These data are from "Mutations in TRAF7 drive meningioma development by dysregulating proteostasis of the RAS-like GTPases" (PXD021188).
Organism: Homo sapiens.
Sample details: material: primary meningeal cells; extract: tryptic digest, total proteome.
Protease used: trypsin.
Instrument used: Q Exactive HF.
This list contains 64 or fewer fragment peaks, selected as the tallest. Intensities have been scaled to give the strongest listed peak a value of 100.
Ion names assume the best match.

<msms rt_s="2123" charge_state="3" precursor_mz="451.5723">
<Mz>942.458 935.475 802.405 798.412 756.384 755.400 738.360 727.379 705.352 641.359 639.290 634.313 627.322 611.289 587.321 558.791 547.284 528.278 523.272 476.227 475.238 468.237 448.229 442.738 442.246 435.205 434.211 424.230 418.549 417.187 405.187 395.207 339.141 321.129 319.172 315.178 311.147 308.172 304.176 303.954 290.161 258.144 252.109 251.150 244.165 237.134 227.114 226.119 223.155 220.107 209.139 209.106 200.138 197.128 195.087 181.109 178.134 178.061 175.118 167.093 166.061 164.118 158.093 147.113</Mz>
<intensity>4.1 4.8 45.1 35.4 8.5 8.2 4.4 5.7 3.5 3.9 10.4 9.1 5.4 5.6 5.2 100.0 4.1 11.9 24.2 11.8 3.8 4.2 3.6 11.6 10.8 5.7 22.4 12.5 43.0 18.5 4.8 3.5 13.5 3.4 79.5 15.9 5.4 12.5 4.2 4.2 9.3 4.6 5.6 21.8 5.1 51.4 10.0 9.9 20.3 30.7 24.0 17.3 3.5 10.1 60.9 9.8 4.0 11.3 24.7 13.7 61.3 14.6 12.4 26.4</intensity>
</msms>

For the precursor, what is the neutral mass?
Applying (m/z − 1.00728) × 3 yields 1351.695 Da.

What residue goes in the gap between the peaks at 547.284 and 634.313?
The residue mass of serine (S) is 87.032, which matches the gap of 87.029.

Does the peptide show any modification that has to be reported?
No modifications to list.

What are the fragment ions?
y_1	175.12
y_3	319.17
y_5	547.28
y_6	634.31
y_7	705.35
y_8	802.41
y_10^2	523.27
y_11^2	558.79
y_12^2	627.32
y_12^3	418.55
b_2	237.13
b_3	308.17
b_4	395.21
y_1-NH3	158.09
b_3-H2O	290.16
a_2	209.14
int. ASR	315.18

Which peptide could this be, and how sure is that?
VHASRPASLDSGR (prob. 99%)